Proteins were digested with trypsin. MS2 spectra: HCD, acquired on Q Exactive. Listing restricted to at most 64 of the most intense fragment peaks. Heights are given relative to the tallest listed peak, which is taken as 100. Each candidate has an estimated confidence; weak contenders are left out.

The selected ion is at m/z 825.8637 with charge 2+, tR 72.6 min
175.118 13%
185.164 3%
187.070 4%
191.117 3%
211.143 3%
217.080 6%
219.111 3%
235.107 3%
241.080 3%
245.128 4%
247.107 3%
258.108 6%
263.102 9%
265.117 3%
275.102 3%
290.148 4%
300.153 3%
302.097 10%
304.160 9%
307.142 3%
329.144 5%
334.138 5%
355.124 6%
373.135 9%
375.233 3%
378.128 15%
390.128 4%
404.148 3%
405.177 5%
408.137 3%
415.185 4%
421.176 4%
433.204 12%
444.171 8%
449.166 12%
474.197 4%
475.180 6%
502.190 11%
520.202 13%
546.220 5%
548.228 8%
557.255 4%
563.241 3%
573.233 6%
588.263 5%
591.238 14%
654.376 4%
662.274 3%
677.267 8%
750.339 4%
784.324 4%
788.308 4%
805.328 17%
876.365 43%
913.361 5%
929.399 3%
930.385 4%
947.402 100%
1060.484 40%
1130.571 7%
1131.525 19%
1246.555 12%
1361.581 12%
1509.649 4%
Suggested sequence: AAFDDAIAAQEDEER
P(correct): 0.99
Other candidates: none
Modifications: none
Explained intensity: 81%
Bonds covered: 12 of 14
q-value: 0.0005
Precursor neutral mass: 1649.713 Da
Peak labels: 175.118 is y1 | 187.070 is DA internal | 191.117 is AF-CO internal | 219.111 is AF internal | 235.107 is FD-CO internal | 258.108 is QE internal | 263.102 is FD internal | 290.148 is b3 | 300.153 is DAI internal | 302.097 is DDA internal | 304.160 is y2 | 329.144 is AQE internal | 334.138 is AFD internal | 355.124 is QED-H2O internal | 373.135 is QED internal | 378.128 is FDD internal | 405.177 is b4 | 433.204 is y3 | 444.171 is AQED internal | 449.166 is AFDD internal | 502.190 is b5-H2O | 520.202 is b5 | 548.228 is y4 | 557.255 is y10-H2O++ | 563.241 is a6 | 573.233 is b6-H2O | 591.238 is b6 | 677.267 is y5 | 788.308 is y6-NH3 | 805.328 is y6 | 876.365 is y7 | 929.399 is y8-H2O | 947.402 is y8 | 1060.484 is y9 | 1131.525 is y10 | 1246.555 is y11 | 1361.581 is y12